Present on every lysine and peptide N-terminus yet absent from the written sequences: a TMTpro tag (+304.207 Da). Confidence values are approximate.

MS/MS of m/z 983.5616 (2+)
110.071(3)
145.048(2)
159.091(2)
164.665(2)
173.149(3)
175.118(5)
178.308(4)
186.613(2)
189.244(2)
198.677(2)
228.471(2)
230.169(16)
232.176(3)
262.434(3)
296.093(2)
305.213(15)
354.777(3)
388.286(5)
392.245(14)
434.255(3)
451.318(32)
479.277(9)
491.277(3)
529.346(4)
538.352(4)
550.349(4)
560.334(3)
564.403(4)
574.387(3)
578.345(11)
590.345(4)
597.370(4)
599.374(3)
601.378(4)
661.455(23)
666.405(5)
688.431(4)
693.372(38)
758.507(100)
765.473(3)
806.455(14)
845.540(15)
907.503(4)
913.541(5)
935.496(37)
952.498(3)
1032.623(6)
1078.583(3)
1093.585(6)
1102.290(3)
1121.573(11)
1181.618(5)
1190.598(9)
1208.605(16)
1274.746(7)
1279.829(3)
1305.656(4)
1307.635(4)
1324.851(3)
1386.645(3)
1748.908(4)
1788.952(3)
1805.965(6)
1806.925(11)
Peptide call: SSVDLEWSPPLK
Confidence: 0.99
Modifications: only the fixed ones; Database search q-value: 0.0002; Source protein: Titin (Ttn, A2ASS6); Residues the ladder does not order: none
Fragment annotation: immonium W at 159.09, intact tag at 305.21, b1 at 392.25, y1 at 451.32, b2 at 479.28, a3 at 550.35, b3-H2O at 560.33, y2 at 564.40, b3 at 578.35, y3 at 661.46, b4 at 693.37, y4 at 758.51, b5 at 806.46, y5 at 845.54, a6 at 907.50, b6 at 935.50, a7 at 1093.59, b7 at 1121.57, b8-H2O at 1190.60, b8 at 1208.61, b9 at 1305.66

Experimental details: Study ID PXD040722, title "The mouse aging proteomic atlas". Sample organism: Mus musculus. The sample: strain: C57BL/6J; genotype: wild type; mixed in run: ages 6, 15, 24 and 30 months. Digest: trypsin. Instrument = Orbitrap Fusion Lumos.